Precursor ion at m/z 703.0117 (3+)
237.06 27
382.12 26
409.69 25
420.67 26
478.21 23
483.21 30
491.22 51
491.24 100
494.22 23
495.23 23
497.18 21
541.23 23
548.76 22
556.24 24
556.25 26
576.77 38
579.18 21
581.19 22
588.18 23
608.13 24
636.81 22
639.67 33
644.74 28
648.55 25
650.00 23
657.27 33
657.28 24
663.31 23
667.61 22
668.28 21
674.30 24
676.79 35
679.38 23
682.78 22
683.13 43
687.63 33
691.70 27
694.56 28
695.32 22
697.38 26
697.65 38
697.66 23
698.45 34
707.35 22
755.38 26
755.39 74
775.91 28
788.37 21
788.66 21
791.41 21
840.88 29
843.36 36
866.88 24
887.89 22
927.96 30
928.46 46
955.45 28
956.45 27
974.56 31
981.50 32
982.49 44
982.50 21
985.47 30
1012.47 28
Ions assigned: 755.39 y7, 981.50 y9, 491.24 y9(2+), 548.76 y10(2+), 576.77 y11(2+), 928.46 y17(2+), 985.47 y18(2+), 657.27 b5, 955.45 b8, 1012.47 b9, 676.79 b12(2+)
Sequence: HDYLQGQIGNPEGPDKPNK, secure
PTMs: none | Chemical formula: C91H139N27O31 | Precursor mass error: +0.1 ppm | Matched intensity: 25% | Bonds covered: 7 of 18 | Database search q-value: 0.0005 | Precursor neutral mass: 2106.013 Da | Order not shown by the fragments: Y3-Q5, G6-I8, P11-E12, G13-K19

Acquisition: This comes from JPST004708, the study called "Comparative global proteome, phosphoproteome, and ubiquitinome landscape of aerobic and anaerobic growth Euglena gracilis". The origin of the sample is Euglena gracilis. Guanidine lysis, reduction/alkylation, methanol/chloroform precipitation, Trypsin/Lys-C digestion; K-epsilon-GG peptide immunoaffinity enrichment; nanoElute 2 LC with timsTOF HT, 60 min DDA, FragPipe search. Experimental condition: strain: NIES-48; material: cells; treatment: anaerobic (sealed, dark, no shaking, 2 days); medium: nitrogen-free modified Cramer-Myers medium pH 3.5; extract: K-epsilon-GG ubiquitin remnant peptide enrichment; method: timsTOF HT, 60 min gradient, DDA. The sample was digested using trypsin. Expect fragment mass errors of up to 0.5 m/z.